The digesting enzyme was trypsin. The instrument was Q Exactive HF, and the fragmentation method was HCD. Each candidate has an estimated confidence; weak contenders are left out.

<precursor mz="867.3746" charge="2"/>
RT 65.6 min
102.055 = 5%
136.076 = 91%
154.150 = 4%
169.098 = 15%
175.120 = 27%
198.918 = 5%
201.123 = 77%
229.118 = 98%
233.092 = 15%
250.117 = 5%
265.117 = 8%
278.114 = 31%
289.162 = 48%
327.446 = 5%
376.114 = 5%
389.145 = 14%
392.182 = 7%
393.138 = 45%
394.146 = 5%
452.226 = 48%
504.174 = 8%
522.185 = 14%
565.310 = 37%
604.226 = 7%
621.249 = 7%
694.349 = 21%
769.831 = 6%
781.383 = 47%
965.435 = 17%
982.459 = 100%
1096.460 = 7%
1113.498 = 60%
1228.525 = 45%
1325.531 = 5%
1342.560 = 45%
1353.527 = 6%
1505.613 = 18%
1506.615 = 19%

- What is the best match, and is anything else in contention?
    VEYNDMNSSELYNR (confidence 99%)

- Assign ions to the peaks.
  y8	982.459
b2	229.118
imm(Y)	136.076
a2	201.123
y9	1113.498
y2	289.162
y3	452.226
y6	781.383
int YND	393.138
y10	1228.525
y11	1342.560
y4	565.310
int YN	278.114
y1	175.120
y5	694.349
y8-NH3	965.435
int EYND	522.185
b3	392.182
y9-NH3	1096.460
b5	621.249
b5-NH3	604.226
int YN-CO	250.117
y11-NH3	1325.531
imm(E)	102.055